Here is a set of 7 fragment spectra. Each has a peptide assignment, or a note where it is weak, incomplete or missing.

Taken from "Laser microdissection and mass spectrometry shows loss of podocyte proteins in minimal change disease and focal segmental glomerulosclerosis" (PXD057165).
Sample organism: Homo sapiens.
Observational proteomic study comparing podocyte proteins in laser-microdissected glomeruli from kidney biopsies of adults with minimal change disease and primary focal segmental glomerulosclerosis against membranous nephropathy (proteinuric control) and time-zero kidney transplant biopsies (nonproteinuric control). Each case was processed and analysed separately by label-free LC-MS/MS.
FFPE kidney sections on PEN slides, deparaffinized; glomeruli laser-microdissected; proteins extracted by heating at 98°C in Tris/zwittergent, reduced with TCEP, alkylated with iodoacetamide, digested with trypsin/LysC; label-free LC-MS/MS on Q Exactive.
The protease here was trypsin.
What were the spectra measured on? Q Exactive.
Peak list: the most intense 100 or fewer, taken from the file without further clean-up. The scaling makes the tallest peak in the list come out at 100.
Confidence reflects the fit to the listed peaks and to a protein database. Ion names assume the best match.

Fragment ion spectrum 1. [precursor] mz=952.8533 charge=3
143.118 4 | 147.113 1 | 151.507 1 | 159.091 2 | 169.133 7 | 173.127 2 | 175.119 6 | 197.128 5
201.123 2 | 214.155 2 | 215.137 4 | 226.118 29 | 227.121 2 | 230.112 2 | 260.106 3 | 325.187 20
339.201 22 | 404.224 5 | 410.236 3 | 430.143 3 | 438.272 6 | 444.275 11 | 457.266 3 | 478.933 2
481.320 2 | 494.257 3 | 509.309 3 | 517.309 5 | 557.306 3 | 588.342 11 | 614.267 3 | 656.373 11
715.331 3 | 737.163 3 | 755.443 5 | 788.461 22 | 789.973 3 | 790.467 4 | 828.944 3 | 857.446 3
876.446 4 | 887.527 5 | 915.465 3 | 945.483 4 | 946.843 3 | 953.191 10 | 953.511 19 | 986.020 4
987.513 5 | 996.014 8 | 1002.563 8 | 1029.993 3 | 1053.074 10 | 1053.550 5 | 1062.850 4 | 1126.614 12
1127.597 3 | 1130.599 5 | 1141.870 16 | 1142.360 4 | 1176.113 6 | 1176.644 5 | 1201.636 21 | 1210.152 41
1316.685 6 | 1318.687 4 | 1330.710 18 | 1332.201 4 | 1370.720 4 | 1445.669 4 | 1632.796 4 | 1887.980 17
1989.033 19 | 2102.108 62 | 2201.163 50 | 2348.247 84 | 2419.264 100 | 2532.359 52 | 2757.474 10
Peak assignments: no assignments
Top candidate: no reliable match

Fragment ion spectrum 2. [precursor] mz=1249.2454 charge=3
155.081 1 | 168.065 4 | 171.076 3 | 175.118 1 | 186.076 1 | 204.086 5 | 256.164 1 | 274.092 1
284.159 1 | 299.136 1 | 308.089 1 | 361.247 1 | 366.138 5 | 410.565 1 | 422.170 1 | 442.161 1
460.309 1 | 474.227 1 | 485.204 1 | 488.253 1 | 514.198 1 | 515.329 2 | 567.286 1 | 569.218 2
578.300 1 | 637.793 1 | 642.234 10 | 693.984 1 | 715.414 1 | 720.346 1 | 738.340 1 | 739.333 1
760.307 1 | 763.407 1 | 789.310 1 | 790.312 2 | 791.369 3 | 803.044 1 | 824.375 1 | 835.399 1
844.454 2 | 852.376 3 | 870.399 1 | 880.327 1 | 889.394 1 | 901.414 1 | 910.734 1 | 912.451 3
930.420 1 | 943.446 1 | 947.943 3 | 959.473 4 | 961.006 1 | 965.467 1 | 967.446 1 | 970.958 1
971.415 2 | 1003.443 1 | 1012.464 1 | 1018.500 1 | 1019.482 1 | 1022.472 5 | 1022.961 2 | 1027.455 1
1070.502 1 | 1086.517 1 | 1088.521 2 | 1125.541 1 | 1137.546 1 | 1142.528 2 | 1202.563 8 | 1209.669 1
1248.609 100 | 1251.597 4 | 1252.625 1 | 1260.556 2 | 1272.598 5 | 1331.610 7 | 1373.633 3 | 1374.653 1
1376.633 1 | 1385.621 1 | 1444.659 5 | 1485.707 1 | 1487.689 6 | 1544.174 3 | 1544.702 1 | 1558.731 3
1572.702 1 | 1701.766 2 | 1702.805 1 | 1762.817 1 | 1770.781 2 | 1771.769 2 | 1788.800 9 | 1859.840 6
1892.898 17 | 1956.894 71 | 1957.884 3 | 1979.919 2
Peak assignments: y1 175.12; y4 515.33; y6 715.41; y7 844.45; y8 959.47; y9 1088.52; y10 1202.56; y11 1331.61; y13 1487.69; y14 1558.73; y17 1859.84; y17 2+ 930.42; y18 1956.89; y19 2+ 1022.47; b6 760.31; b8 1003.44; b10 1260.56; b11 1373.63; b12 1444.66; b13 1572.70; b14 1701.77; b15 1788.80; y9-H2O 1070.50; y21-NH3 2+ 1142.53; b4-H2O 514.20; b7-H2O 870.40; b15-H2O 1770.78; b15-NH3 1771.77; internal P[Oxidation]G 171.08; y18 isotope 1957.88
Top candidate: WEDTVEKDQELAQESPP[Oxidation]GMAGVENEDEAELNLR as its M+1 isotope (moderate) / WEDTVEKDQELAQESPPGM[Oxidation]AGVENEDEAELNLR as its M+1 isotope (very weak)
Same sequence; the site is what is uncertain.

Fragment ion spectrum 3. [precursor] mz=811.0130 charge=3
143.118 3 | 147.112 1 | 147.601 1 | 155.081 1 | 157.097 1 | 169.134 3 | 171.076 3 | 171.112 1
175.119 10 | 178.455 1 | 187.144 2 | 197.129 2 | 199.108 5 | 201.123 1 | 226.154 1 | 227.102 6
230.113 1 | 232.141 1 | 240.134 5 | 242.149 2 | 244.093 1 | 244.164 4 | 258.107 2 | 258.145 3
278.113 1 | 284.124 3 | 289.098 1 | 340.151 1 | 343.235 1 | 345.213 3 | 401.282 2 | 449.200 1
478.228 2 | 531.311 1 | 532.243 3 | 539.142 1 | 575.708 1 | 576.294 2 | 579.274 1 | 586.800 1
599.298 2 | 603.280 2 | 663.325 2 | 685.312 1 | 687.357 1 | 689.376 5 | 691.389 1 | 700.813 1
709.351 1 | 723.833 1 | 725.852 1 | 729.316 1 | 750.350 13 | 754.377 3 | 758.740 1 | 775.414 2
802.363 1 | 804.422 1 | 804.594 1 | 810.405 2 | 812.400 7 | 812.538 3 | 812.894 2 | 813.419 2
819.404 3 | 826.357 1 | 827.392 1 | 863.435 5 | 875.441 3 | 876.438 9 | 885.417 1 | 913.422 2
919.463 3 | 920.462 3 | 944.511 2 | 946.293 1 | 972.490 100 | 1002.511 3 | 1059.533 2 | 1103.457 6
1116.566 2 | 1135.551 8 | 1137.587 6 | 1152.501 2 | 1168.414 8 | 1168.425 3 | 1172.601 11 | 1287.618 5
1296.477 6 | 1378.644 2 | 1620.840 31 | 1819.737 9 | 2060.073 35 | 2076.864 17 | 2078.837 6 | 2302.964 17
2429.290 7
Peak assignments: y1 175.12; y3 401.28; y5 689.38; y7 875.44; y8 972.49; y9 1135.55; y12 1378.64; y16 1819.74; y19 2076.86; y20 2+ 1103.46; y21 2302.96; b14 1296.48; internal PG 155.08; internal PE-CO 199.11; internal TV 201.12; internal PE 227.10; internal GTV-H2O 240.13; internal QL 242.15; internal GAD 244.09; internal GTV 258.15; internal PEG 284.12; internal C[Carbamidomethyl]Q 289.10
Top candidate: GAPEGTVC[Carbamidomethyl]GSDGADYPGEC[Carbamidomethyl]QLLR with a sodium ion in place of a proton (+21.982 Da); the site is not settled (strong)

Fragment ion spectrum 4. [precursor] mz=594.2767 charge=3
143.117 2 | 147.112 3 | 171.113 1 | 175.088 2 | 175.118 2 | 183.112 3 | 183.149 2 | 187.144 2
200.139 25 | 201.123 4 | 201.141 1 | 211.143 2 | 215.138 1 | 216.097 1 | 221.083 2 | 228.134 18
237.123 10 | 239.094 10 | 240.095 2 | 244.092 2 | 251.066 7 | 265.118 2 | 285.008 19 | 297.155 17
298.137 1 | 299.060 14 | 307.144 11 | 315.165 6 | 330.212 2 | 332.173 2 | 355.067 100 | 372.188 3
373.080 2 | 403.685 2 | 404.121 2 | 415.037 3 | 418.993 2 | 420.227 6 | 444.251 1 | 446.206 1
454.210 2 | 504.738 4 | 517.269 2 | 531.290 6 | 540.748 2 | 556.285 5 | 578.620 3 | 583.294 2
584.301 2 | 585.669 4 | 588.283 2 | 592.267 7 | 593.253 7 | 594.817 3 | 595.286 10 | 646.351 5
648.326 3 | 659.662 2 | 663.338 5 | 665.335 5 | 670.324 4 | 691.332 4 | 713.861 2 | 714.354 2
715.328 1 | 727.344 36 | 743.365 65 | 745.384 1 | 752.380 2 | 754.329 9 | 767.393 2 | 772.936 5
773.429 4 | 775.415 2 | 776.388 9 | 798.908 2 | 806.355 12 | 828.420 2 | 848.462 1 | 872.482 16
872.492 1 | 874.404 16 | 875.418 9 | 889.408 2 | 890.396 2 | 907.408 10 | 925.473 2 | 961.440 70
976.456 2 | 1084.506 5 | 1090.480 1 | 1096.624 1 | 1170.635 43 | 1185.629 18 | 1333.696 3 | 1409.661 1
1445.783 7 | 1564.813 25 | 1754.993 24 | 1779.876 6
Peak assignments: y1 147.11; y2 307.14; y3 420.23; y4 583.29; y5 670.32; y6 727.34; y7 874.40; y9 1090.48; b4 592.27; b5 691.33; b6 806.36; b6 2+ 403.69; b7 907.41; b7 2+ 454.21; b7-H2O 889.41; b7-NH3 890.40; a5 663.34; parent-H2O 3+ 588.28
Top candidate: FRQC[Carbamidomethyl]VN[Deamidated]TFGSYIC[Carbamidomethyl]K (very strong)
Modified residues: carbamidomethylation on C4, deamidation on N6 and carbamidomethylation on C13
Intensity explained: 16%

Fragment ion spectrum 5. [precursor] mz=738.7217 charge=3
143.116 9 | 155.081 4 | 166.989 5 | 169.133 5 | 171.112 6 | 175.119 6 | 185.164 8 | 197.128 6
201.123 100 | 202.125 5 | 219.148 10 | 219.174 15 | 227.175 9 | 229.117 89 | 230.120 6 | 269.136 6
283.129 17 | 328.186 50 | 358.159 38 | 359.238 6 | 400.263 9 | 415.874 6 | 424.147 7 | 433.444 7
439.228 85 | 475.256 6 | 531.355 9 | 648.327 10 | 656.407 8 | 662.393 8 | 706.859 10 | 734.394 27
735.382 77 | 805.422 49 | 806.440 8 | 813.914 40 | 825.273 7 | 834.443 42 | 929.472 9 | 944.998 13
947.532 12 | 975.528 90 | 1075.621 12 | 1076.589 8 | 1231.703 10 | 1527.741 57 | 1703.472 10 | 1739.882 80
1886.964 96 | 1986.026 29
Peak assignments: y1 175.12; y3 359.24; y6 734.39; y7 805.42; y9 975.53; y15 1527.74; y16 2+ 813.91; y17 1739.88; y18 1886.96; y19 1986.03; b2 229.12; b3 328.19; b4 475.26; a2 201.12; internal LG-CO 143.12; internal LG 171.11; a2 isotope 202.13; b2 isotope 230.12
Top candidate: DIVFLVDGSSALGLANFNAIR with a sodium ion in place of a proton (+21.982 Da); the site is not settled (strong)

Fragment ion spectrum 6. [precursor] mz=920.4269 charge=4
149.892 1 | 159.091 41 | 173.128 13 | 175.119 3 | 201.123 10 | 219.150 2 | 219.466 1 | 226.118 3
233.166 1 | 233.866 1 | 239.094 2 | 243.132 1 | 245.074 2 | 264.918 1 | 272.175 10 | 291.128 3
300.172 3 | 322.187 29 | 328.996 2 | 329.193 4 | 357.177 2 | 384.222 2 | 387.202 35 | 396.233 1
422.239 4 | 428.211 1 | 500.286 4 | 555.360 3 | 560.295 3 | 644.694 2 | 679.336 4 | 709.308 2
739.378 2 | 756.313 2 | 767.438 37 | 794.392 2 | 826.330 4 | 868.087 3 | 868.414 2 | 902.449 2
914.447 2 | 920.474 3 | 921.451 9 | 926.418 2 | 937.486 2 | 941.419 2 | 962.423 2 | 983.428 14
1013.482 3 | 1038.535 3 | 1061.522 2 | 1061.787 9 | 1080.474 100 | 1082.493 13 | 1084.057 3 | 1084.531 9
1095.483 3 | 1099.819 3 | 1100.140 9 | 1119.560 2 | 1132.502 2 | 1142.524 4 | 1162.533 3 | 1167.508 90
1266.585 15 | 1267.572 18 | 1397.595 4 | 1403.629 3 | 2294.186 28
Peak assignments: y1 175.12; y2 322.19; y3 2+ 226.12; y7 1013.48; y8 1142.52; b2 300.17; a2 272.18; imm(W) 159.09
Top candidate: WLKC[Carbamidomethyl]N[Deamidated]YTNIQETYFEVTELTEDQRYEFR as its M+2 isotope (very weak) / WLKC[Carbamidomethyl]NYTN[Deamidated]IQETYFEVTELTEDQRYEFR as its M+2 isotope (very weak) / WLKC[Carbamidomethyl]NYTNIQ[Deamidated]ETYFEVTELTEDQRYEFR as its M+2 isotope (very weak)

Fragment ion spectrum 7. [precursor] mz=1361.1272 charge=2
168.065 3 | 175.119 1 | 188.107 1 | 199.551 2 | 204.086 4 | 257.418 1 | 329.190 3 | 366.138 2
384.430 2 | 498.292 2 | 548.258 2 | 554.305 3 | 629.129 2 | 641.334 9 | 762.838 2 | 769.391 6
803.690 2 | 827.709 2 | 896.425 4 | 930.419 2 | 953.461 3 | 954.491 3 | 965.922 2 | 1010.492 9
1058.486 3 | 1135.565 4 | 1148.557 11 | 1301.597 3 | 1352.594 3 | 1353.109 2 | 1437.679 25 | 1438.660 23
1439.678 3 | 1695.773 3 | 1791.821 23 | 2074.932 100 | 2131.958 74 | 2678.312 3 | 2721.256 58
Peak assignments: y1 175.12; y3 329.19; y6 554.31; y7 641.33; y9 769.39; y11 953.46; y12 1010.49; y16 1437.68; y17 2+ 762.84; y20 1791.82; y20 2+ 896.43; y23 2074.93; y24 2131.96; b10 930.42; parent-NH3 2+ 1352.59; parent 2721.26
Top candidate: GFSGLQGP[Oxidation]P[Oxidation]GPP[Oxidation]GSP[Oxidation]GEQGPSGASGPAGPR (very weak)